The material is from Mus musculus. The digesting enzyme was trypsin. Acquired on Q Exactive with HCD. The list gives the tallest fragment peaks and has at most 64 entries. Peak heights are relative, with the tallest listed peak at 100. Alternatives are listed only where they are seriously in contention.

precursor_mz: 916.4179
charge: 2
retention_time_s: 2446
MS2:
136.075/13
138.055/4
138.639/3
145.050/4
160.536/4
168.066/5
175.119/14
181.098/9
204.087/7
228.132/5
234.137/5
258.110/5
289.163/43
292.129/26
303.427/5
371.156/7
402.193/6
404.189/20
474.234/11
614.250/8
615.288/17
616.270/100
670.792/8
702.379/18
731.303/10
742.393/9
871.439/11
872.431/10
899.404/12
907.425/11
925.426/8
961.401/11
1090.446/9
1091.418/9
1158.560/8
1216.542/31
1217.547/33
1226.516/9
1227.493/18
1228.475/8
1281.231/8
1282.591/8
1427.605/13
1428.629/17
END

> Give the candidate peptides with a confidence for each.
YQLSIHETEDPN(+0.98)DNR
Confidence: very strong, 98%

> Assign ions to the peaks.
136.075: imm(Y), 175.119: y1, 289.163: y2, 292.129: b2, 404.189: y3, 474.234: b4-H2O, 614.250: y10^2, 616.270: y5, 670.792: y11^2, 731.303: y6, 742.393: b6, 871.439: b7, 961.401: y8, 1090.446: y9, 1216.542: b10, 1217.547: b10 13C, 1227.493: y10, 1427.605: y12, 1428.629: b12

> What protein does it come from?
Sodium/potassium-transporting ATPase subunit alpha-3 (Atp1a3, Q6PIC6), residues 478 to 492.